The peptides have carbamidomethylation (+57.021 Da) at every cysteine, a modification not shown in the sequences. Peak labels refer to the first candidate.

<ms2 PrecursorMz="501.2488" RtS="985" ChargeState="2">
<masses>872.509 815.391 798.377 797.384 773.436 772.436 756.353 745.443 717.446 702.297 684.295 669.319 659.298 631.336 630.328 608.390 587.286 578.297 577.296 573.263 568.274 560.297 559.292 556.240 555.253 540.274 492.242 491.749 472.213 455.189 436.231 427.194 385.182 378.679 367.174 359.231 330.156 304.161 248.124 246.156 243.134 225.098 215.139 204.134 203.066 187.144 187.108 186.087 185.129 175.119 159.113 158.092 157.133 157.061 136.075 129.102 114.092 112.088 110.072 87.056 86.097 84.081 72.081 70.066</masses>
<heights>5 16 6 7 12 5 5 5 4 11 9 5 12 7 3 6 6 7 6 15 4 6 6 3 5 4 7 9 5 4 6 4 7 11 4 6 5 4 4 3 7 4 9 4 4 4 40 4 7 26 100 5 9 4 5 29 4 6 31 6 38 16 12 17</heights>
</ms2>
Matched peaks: y2 +TQ = 248.124; y3 +H = 385.182; y4 +S = 472.213; y5 +T = 573.263; y6 +E = 702.297; y7 +L = 815.391; b2 +SV = 187.108; y3-18 = 367.174; y4-17 = 455.189; y5-18 = 555.253; y5-17 = 556.240; y6-18 = 684.295; y7-18 = 797.384; a2 = 159.113; precursor-18^2 = 492.242; internal LE-28 = 215.139; internal SH = 225.098; internal LE = 243.134; internal TSHT = 427.194; imm V = 72.081; imm L/I = 86.097; imm H = 110.072
Top hit: SVLETSHTQ (confident, 99%)
Theoretical neutral mass: 1000.4825 Da | Mass error: +0.5 ppm | Backbone bonds with an ion: 6 of 8 | From protein: Lipoyl synthase (lipA, Q0RFE8) | Residues: 320-328 | Species: Frankia alni | Neutral mass: 1000.483 Da | Order not fixed by the main ion series: S1-V2, T8-Q9

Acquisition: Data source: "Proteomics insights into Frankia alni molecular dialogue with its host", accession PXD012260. Source species: Frankia alni ACN14a. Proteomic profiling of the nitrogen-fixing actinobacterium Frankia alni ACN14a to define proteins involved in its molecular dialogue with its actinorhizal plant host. The proteins were cleaved with trypsin. What were the spectra measured on? Q Exactive.